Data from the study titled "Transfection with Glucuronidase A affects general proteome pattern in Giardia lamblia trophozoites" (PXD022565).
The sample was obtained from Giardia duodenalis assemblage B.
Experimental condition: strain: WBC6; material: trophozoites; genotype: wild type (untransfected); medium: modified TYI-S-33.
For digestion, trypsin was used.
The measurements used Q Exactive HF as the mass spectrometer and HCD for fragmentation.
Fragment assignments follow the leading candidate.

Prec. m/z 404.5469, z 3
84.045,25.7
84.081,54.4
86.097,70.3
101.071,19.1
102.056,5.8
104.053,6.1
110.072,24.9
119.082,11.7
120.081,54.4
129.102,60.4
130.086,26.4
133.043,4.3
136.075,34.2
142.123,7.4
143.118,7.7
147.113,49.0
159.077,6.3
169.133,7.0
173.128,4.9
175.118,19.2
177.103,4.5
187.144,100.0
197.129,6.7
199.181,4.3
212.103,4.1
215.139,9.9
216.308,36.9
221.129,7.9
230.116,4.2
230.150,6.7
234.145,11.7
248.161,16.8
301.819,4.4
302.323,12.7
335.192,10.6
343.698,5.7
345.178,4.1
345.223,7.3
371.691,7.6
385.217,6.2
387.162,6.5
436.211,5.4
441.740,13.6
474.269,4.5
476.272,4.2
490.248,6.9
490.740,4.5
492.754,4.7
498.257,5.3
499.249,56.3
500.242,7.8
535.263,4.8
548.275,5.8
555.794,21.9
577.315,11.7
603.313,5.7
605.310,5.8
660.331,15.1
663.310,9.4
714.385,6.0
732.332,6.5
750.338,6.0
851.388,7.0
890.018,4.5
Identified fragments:
* 84.081 = imm. K-NH3
* 86.097 = imm. L/I
* 129.102 = y1-H2O+
* 130.086 = y1-NH3+
* 136.075 = imm. Y
* 147.113 = y1+
* 187.144 = a2+
* 197.129 = b2-H2O+
* 215.139 = b2+
* 230.150 = y2-H2O+
* 248.161 = y2+
* 335.192 = y3+
* 387.162 = internal DRD
* 441.740 = y7++
* 490.248 = y8-H2O++
* 490.740 = y8-NH3++
* 498.257 = y4+
* 499.249 = y8++
* 555.794 = y9++
* 714.385 = b6+
Sequence: TIDRDLYSTK (prob. 0.99)
Modifications: none
Formula: C52H86N14O19
Calculated mass: 1210.6194 Da
Backbone bonds with an ion: 7 of 9
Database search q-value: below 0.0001
From protein: Pyrophosphate--fructose 6-phosphate 1-phosphotransferase (QR46_3734, A0A132NQE0)
Location: 200-209
Measured neutral mass: 1210.619 Da
Order not fixed by the main ion series: R4-L6